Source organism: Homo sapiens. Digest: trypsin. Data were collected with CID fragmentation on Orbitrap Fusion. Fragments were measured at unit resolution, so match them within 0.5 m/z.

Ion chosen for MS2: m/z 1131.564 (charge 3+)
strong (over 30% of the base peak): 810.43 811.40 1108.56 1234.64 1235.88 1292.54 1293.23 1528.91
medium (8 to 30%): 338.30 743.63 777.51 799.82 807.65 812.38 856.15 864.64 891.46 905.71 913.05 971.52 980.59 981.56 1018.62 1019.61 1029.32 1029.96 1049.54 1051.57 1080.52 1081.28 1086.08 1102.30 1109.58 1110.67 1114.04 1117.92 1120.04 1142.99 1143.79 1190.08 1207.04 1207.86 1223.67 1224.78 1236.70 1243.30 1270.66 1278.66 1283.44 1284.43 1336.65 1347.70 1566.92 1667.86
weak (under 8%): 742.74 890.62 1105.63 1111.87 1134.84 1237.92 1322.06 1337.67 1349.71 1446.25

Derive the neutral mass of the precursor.
Result 3391.670 Da; calc: (m/z − 1.00728) × 3.

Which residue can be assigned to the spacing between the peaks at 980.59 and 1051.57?
Spacing 70.98 -> alanine (A), residue mass 71.04.

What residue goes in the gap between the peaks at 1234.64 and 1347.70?
Between the peaks lies a gap of 113.06, matching leucine or isoleucine (L/I), for which the residue mass is 113.08.

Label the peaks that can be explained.
338.30 = y2 +YR; 810.43 = y6; 980.59 = y8 +GI; 1051.57 = y9 +A; 1108.56 = y10 +G; 1223.67 = y11 +D; 1336.65 = y12 +L; 1080.52 = y19++; 777.51 = b5; 1018.62 = b7 +LQ; 1234.64 = b9 +TD; 1347.70 = b10 +I; 807.65 = b12++ +HE; 971.52 = b15++ +LTN; 1029.32 = b16++ +D; 1142.99 = b18++ +LD; 1207.04 = b20++ +GA; 1235.88 = b21++ +G; 1292.54 = b22++ +I; 1243.30 = y22-H2O++; 1283.44 = b22-H2O++; 811.40 = y6 iso1; 981.56 = y8 iso1; 1109.58 = y10 iso1; 1337.67 = y12 iso1

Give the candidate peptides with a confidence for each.
[TMT6plex]-EAFAELQTDIHELTNDLDGAGIPFLDYR 0.99

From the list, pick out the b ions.
b5, b7, b9, b10, b12, b15, b16, b18, b20, b21 and b22.